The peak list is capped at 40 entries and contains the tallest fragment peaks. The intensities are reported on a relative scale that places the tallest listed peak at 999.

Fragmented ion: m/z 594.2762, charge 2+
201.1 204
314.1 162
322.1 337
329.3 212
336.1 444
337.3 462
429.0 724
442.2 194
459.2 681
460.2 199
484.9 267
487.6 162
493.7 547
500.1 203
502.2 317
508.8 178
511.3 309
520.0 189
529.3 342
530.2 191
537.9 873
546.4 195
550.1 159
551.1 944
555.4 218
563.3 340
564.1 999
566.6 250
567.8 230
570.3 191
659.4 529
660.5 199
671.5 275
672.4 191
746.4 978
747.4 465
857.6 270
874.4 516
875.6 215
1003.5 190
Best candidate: (ac)-AAEQSAEHFR [99%]
Molecular formula: C50H74N16O18
Calculated monoisotopic mass: 1186.5367 Da
Error: +1.0 ppm
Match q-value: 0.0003
Peak annotations:
mz,ion
314.1,b3
322.1,y2
442.2,b4
459.2,y3
460.2,y3+i
502.2,y8^2
529.3,b5
537.9,y9^2
570.3,y4-18
659.4,y5
660.5,y5+i
746.4,y6
747.4,y6+i
874.4,y7
875.6,y7+i
1003.5,y8

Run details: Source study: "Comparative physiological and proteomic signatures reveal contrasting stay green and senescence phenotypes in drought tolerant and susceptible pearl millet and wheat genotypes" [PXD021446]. The study covers Triticum aestivum and [Pennisetum] glaucum subsp. monodii. Sample details: extract: total protein, SDS-PAGE pre-fractionated, in-gel tryptic digest. Protein digestion was performed with trypsin. Mass spectrometer LTQ Orbitrap Elite, fragmentation CID. Expect fragment mass errors of up to 0.5 m/z.